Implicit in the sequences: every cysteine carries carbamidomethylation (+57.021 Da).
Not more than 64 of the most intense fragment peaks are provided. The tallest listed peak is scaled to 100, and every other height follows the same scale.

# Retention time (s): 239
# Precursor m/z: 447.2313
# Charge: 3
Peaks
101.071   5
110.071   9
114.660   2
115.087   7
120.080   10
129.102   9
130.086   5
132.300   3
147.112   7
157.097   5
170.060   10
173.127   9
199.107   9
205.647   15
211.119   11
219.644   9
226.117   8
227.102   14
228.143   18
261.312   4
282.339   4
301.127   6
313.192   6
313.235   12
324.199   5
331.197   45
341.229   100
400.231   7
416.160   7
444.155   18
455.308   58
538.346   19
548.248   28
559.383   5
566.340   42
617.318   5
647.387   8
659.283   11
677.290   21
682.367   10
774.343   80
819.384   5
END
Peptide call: ARLPQPEGCPSK (confidence 99%)
Chemical formula: C56H94N18O18S
Explained intensity: 72%
Bonds covered: 8 of 11
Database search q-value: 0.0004
Neutral mass: 1338.672 Da
Order not shown by the fragments: A1-R2, G8-C9, P10-S11
Peak labels: 341.229 = b3 | 774.343 = y7 | 331.197 = y3 | 566.340 = b5 | 548.248 = y5 | 677.290 = y6 | 538.346 = a5 | 228.143 = b2 | 444.155 = internal PEGC | 227.102 = internal PE | 313.235 = a3 | 211.119 = b2-NH3 | 659.283 = y6-H2O | 219.644 = b4²⁺ | 129.102 = y1-H2O | 199.107 = internal PE-CO | 226.117 = internal PQ | 147.112 = y1 | 157.097 = y3-H2O²⁺ | 101.071 = immonium Q | 130.086 = y1-NH3 | 324.199 = b3-NH3

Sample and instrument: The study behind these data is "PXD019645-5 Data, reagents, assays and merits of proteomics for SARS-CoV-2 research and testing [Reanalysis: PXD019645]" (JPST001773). Protease used: trypsin. What were the spectra measured on? Orbitrap Fusion Lumos.